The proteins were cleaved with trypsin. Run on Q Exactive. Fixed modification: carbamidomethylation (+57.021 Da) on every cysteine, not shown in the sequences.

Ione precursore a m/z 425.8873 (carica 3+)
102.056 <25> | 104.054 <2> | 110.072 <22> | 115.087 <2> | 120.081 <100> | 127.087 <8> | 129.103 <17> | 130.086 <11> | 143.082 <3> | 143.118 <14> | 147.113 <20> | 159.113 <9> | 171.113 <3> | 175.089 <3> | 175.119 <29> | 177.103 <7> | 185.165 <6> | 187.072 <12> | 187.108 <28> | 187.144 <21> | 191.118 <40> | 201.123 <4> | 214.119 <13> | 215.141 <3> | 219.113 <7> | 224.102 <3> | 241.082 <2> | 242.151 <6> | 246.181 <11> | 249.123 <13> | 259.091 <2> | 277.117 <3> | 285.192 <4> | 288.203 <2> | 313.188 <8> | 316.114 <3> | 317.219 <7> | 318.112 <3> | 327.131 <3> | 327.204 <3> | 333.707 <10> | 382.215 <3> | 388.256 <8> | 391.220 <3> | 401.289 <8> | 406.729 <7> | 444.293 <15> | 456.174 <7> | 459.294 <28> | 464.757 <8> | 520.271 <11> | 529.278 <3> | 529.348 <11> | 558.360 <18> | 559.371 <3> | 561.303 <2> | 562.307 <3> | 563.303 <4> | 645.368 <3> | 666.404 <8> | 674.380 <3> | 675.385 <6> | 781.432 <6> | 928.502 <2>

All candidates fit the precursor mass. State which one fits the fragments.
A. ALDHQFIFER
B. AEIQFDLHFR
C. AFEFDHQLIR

C

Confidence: 0.99
Assignments: y1 = 175.12, y2 = 288.20, y3 = 401.29, y4 = 529.35, y5 = 666.40, y5²⁺ = 333.71, y6 = 781.43, y6²⁺ = 391.22, y7 = 928.50, y7²⁺ = 464.76, y8²⁺ = 529.28, b2 = 219.11, y6-H2O²⁺ = 382.22, y8-H2O²⁺ = 520.27, a2 = 191.12, internal QL = 242.15, internal FE-CO = 249.12, internal FE = 277.12, Imm-E = 102.06, Imm-H = 110.07, Imm-F = 120.08
Apparently also in the isolation window: ESAGEELVAAAVK (3+, m/z 425.23): y1 = 147.11, y2 = 246.18, y3 = 317.22, y4 = 388.26, y5 = 459.29, y6 = 558.36